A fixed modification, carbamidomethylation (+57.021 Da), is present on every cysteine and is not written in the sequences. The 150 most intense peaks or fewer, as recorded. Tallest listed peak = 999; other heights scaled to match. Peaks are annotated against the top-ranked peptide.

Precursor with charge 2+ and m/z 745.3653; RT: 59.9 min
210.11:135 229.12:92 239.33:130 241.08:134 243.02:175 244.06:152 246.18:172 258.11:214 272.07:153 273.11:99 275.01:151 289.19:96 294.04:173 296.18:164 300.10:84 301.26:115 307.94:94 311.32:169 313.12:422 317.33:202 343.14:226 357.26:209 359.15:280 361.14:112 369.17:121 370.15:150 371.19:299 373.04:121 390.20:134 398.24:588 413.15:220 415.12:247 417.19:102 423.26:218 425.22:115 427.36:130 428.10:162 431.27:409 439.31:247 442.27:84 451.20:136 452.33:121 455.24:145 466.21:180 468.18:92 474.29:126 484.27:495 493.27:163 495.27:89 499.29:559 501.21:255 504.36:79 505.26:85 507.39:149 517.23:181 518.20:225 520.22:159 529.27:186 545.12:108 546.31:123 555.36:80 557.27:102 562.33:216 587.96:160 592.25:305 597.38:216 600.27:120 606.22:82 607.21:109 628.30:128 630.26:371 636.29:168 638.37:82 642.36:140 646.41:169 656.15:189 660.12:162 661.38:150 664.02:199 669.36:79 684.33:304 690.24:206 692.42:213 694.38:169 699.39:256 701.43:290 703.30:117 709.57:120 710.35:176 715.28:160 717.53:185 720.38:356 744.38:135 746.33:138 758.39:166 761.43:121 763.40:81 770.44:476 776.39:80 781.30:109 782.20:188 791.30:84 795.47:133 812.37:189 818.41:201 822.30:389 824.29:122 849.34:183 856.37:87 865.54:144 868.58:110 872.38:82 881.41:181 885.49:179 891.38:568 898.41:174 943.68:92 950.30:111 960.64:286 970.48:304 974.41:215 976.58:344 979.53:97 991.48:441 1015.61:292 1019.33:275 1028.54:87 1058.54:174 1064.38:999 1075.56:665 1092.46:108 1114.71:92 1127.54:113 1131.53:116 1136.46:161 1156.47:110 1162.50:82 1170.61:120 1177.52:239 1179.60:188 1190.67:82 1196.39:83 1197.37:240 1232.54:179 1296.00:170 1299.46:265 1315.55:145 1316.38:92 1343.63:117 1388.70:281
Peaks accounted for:
246.18: y2
317.33: y3
592.25: y5
720.38: y6
849.34: y7
1064.38: y9
1177.52: y10
313.12: b3
770.44: b7
898.41: b8
1058.54: b9
1315.55: b12
296.18: b3-NH3
495.27: b5-H2O
881.41: b8-NH3
1156.47: b10-NH3
398.24: a4
1316.38: b12 M+1
Best match: ALQISQEQCDAAR
Conf.: very strong, 99%
Mods: only the fixed ones; Formula: C59H100N20O23S; Calculated mass: 1488.6991 Da; Precursor mass error: +11.4 ppm; Share of listed intensity explained: 18%; Bonds covered: 9 of 12; Precursor neutral mass: 1488.716 Da; Order not fixed by the main ion series: A1-Q3, S5-Q6

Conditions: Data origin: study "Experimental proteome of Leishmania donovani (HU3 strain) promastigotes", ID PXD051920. The origin of the sample is Leishmania donovani. The sample: strain: HU3; material: promastigote cells; time: mid-logarithmic growth phase; medium: RPMI with 10% fetal bovine serum and hemin. Protease: trypsin. Instrument used: LTQ Orbitrap Velos. Fragment m/z values are accurate only to about 0.5.